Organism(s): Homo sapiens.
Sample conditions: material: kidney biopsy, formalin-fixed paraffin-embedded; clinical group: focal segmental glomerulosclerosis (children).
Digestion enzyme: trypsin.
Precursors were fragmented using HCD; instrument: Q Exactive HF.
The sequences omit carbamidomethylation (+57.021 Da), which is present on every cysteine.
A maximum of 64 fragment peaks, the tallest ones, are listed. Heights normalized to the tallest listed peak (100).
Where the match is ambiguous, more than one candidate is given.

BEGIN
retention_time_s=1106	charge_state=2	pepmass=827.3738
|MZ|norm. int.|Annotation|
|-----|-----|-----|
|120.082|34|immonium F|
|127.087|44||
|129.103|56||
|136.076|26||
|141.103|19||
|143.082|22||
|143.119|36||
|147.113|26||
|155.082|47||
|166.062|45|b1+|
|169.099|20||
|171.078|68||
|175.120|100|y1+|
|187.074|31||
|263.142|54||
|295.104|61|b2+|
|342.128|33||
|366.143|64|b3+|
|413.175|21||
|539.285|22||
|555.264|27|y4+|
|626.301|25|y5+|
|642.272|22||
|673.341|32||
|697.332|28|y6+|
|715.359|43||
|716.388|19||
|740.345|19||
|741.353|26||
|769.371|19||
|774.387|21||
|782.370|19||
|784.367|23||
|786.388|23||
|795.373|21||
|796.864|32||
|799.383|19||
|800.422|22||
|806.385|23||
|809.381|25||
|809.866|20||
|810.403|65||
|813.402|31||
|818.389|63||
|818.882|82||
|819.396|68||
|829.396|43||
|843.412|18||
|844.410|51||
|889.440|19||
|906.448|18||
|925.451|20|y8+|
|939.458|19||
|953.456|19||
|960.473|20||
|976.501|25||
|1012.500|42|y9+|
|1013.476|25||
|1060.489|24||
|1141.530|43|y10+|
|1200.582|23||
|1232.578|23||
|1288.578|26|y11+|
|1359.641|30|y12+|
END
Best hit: (+27.99)-HEAFESDLAAHQDR, fairly high
Molecular formula: C69H100N22O26 | Calculated monoisotopic mass: 1652.7179 Da | Bond coverage: 10 of 13 | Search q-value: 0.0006 | Order not shown by the fragments: D7-L8, H11-D13